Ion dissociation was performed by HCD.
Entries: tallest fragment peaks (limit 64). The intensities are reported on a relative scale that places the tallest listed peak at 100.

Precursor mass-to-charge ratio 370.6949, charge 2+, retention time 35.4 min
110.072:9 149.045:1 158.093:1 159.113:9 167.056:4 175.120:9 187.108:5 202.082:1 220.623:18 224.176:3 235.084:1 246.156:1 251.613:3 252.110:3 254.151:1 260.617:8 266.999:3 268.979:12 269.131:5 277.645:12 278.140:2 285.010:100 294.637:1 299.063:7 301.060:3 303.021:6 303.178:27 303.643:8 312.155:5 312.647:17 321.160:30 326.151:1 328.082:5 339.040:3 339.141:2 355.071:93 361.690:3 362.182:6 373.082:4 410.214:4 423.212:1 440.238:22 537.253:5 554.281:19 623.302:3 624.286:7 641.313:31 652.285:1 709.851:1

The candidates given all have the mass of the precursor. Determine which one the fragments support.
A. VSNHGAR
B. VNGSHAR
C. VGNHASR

It's A: VSNHGAR. Matches (b and y ions) = 10 for A, 4 for B and 3 for C.

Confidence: confident, 99%
Ions assigned: 641.313 [y6], 321.160 [y6^2+], 303.178 [y3], 440.238 [y4], 554.281 [y5], 220.623 [y4^2+], 312.647 [y6-17^2+], 277.645 [y5^2+], 159.113 [a2], 110.072 [imm H], 175.120 [y1], 624.286 [y6-17], 362.182 [precursor-17^2+], 269.131 [y5-17^2+], 187.108 [b2], 537.253 [y5-17], 312.155 [y6-18^2+], 252.110 [NH internal], 623.302 [y6-18], 361.690 [precursor-18^2+], 339.141 [SNH internal], 158.093 [y1-17], 423.212 [y4-17], 202.082 [SN internal], 246.156 [y2]